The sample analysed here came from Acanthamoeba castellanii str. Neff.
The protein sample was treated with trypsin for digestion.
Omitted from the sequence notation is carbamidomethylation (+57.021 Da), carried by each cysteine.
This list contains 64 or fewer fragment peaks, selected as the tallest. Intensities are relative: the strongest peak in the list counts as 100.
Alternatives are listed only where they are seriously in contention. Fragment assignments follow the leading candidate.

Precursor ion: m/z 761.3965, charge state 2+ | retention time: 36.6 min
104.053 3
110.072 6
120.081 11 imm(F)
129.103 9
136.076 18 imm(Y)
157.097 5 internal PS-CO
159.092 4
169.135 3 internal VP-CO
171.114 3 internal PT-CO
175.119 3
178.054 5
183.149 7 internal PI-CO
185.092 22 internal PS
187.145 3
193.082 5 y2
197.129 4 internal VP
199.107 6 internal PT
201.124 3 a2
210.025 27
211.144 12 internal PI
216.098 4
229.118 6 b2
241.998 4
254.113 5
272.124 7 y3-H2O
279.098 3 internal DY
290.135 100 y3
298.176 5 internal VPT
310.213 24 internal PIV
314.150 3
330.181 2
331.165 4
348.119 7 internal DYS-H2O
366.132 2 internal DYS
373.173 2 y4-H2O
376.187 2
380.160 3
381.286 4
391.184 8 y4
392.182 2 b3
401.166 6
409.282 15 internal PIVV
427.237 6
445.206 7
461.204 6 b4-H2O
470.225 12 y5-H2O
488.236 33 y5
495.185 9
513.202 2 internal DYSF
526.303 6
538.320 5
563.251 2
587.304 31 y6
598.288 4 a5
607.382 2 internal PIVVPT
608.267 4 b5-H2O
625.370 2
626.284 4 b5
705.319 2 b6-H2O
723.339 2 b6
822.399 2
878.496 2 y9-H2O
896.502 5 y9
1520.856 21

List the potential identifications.
IDYSFPIVVPTPSS [confident]

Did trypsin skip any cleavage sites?
None were missed.